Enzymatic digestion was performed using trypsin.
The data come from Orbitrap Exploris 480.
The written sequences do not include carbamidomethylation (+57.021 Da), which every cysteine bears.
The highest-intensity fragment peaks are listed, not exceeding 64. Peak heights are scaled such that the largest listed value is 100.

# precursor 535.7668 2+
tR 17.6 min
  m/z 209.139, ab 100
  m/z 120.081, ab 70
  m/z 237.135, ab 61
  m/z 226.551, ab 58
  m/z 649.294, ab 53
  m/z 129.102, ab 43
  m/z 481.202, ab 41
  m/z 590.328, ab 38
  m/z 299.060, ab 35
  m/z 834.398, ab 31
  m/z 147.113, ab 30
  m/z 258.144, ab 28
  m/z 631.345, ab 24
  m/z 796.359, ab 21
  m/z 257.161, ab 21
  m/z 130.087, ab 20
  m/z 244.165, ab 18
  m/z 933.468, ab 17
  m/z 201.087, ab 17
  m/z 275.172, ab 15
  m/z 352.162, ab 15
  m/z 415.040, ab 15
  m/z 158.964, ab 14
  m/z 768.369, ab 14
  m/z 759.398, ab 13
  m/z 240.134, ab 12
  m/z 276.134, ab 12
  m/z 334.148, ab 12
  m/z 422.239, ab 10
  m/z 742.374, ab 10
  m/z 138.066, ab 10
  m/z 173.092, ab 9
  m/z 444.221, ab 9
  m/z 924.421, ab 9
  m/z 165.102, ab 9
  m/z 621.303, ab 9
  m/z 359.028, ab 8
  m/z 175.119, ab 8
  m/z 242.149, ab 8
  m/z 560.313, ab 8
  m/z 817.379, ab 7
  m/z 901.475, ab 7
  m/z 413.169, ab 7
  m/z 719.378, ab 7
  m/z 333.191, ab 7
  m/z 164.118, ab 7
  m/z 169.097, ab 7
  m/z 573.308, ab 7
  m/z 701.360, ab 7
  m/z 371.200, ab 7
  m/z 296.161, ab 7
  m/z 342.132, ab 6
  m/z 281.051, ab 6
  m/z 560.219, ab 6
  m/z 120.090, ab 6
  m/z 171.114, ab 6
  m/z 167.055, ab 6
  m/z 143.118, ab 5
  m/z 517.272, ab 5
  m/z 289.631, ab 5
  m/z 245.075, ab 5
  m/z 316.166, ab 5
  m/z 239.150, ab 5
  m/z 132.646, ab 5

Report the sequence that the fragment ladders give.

The neutral mass calculated from the precursor m/z 535.7668 and charge 2+ is 1069.519 Da.

Series: y; read from: C-terminus; start: water plus a proton (19.018):
y1 147.113: +128.095 = K
y2 275.172: +128.059 = Q
y3 422.239: +147.067 = F
y5 590.328: +168.089 = a mass that would fit A + P
y6 719.378: +129.050 = E
y7 834.398: +115.020 = D
y8 933.468: +99.070 = V
How far from the last y ion to MH+? 137.06 = H

With a proton (1.007) as the starting point, the b ladder from the N-terminus reads:
b2 237.135: +236.128 = a mass that would fit H + V
b3 352.162: +115.027 = D
b4 481.202: +129.040 = E
b6 649.294: +168.092 = a mass that would fit A + P
b7 796.359: +147.065 = F
b8 924.421: +128.062 = Q
The last b ion falls 128.09 short of MH+ minus water, which corresponds to K

Putting the steps together: HVDE[168.092 Da]FQK. This is not a full sequence.

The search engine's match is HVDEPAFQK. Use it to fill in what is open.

168.092 = PA (calculated 168.090)
Peptide mass: 1069.519 Da (calculated).

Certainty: firm
Annotation: 147.11 y1+, 275.17 y2+, 422.24 y3+, 590.33 y5+, 719.38 y6+, 834.40 y7+, 933.47 y8+, 237.14 b2+, 352.16 b3+, 481.20 b4+, 289.63 b5++, 649.29 b6+, 796.36 b7+, 924.42 b8+, 129.10 y1-H2O+, 130.09 y1-NH3+, 257.16 y2-H2O+, 258.14 y2-NH3+, 573.31 y5-NH3+, 701.36 y6-H2O+, 817.38 y7-NH3+, 334.15 b3-H2O+, 209.14 a2+, 621.30 a6+, 768.37 a7+, 169.10 int(PA), 245.08 int(DE), 276.13 int(FQ), 316.17 int(PAF), 342.13 int(DEP), 413.17 int(DEPA), 444.22 int(PAFQ), 120.08 F immonium